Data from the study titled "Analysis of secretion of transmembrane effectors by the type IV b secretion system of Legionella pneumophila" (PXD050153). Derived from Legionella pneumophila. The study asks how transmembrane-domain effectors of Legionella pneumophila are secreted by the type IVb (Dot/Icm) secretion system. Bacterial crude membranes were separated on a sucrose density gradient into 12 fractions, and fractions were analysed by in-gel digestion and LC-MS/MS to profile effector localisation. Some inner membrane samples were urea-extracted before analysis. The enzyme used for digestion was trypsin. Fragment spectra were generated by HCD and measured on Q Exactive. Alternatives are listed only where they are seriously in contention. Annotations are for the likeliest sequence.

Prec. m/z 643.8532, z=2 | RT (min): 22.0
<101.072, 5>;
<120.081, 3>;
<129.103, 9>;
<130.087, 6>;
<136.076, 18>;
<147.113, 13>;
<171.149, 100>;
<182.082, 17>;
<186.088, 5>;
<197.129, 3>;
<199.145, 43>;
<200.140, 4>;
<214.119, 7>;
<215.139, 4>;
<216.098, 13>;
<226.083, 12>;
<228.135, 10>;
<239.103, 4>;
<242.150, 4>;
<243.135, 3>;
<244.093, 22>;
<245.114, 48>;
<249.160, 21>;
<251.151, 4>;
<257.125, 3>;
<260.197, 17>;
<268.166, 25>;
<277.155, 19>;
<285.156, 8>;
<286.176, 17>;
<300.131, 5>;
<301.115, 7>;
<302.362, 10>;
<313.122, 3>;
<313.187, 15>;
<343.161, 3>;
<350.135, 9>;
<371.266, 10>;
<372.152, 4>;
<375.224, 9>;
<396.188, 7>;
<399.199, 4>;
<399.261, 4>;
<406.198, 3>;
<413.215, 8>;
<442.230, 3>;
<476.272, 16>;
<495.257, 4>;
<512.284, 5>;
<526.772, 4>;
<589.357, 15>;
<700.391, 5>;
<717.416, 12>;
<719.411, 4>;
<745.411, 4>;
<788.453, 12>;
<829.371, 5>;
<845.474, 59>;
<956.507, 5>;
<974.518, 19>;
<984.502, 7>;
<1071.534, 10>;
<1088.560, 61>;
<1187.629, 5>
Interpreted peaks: 147.11 y(1) +K, 260.20 y(2) +L, 375.22 y(3) +D, 476.27 y(4) +T, 589.36 y(5) +L, 717.42 y(6) +Q, 788.45 y(7) +A, 845.47 y(8) +G, 974.52 y(9) +Q[Deamidated], 1088.56 y(10) +N, 1187.63 y(11) +V, 199.15 b(2) +VV, 313.19 b(3) +N, 442.23 b(4) +Q[Deamidated], 129.10 y(1)-H2O, 130.09 y(1)-NH3, 700.39 y(6)-NH3, 956.51 y(9)-H2O, 1071.53 y(10)-NH3, 171.15 a(2), 197.13 internal-LT-H2O, 214.12 internal-VN, 215.14 internal-LT, 216.10 internal-NQ[Deamidated]-CO, 242.15 internal-QL, 244.09 internal-NQ[Deamidated], 257.13 internal-GAQ, 301.12 internal-NQ[Deamidated]G, 343.16 internal-VNQ[Deamidated], 372.15 internal-NQ[Deamidated]GA, 101.07 imm Q
Plausible peptides: {"VVNQ[Deamidated]GAQLTDLK": 0.99}
Monoisotopic mass: 1285.6878 Da | Share of listed intensity explained: 62% | Backbone bonds with an ion: 11 of 11 | Measured neutral mass: 1285.692 Da | Order taken from the database: none